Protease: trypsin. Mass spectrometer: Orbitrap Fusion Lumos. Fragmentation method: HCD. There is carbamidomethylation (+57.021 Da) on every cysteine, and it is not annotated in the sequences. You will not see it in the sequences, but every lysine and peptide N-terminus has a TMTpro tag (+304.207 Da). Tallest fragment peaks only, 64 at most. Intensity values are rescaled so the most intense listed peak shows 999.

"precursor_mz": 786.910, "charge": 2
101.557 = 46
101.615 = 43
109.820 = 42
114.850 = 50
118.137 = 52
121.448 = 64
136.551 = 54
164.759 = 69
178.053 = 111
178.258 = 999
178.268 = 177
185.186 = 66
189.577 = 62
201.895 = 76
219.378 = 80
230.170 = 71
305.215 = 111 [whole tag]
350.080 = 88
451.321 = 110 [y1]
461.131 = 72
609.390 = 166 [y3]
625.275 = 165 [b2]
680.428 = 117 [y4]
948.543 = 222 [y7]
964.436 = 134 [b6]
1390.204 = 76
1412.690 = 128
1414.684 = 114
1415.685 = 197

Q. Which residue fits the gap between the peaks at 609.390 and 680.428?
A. Subtraction gives 71.038, which matches the residue mass of alanine (A) (71.037).

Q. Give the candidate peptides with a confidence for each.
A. CCPGNAGTK [high]

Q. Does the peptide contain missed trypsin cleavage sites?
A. Zero.